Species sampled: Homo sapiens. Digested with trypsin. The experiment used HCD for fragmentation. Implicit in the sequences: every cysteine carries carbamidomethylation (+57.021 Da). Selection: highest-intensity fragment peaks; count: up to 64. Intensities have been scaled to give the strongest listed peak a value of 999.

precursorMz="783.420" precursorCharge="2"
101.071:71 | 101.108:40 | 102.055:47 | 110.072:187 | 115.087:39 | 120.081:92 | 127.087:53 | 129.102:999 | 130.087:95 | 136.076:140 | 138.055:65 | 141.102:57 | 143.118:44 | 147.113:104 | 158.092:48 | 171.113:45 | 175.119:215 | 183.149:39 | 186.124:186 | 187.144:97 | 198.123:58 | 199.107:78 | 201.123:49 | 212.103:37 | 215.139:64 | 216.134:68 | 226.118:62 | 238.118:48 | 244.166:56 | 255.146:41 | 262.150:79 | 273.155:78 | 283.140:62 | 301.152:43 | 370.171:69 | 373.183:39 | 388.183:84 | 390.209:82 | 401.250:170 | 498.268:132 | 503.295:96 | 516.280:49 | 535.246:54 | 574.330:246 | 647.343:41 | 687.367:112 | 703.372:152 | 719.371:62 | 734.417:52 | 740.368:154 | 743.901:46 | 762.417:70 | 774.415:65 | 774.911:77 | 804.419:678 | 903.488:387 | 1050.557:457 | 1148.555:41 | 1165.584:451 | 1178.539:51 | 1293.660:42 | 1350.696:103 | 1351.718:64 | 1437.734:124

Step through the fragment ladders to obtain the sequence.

From precursor m/z 783.420 and charge 2+, the neutral mass comes to 1564.825 Da.

The y series is read from the C-terminus and starts from water plus a proton (19.018):
y1 175.119: +156.101 = R
y2 262.150: +87.031 = S
y3 390.209: +128.059 = Q
y4 503.295: +113.086 = L/I
y5 574.330: +71.035 = A
y6 703.372: +129.042 = E
y7 804.419: +101.047 = T
y8 903.488: +99.069 = V
y9 1050.557: +147.069 = F
y10 1165.584: +115.027 = D
y12 1350.696: +185.112 = a gap that may be G + K (this step gives no order)
y13 1437.734: +87.038 = S
What remains between the final y ion and the whole peptide (MH+)? 128.10 = K

Reading the b ions from the N-terminus, with a proton (1.007) as the start:
b2 216.134: +215.127 = a gap that may be K + S (this step gives no order)
b3 273.155: +57.021 = G
b4 401.250: +128.095 = K
b5 516.280: +115.030 = D
b7 762.417: +246.137 = a gap that may be F + V (this step gives no order)

Assigned peptide KSGKDFVTEALQSR, theoretical mass 1564.821 Da. These steps cannot tell L from I.

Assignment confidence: secure
Fragment assignments:
  101.07 Q immonium
  101.11 a1
  102.06 E immonium
  120.08 F immonium
  158.09 y1-NH3
  175.12 y1
  186.12 int. GK
  198.12 b2-H2O
  199.11 b2-NH3
  201.12 int. VT
  216.13 b2
  255.15 b3-H2O
  262.15 y2
  273.16 b3
  301.15 int. GKD
  373.18 y3-NH3
  388.18 int. SGKD
  390.21 y3
  401.25 b4
  498.27 b5-H2O
  503.30 y4
  516.28 b5
  574.33 y5
  647.34 y11(2+)
  703.37 y6
  719.37 y13(2+)
  734.42 a7
  762.42 b7
  774.42 parent-H2O(2+)
  774.91 parent-NH3(2+)
  804.42 y7
  903.49 y8
  1050.56 y9
  1148.56 y10-NH3
  1165.58 y10
  1350.70 y12
  1437.73 y13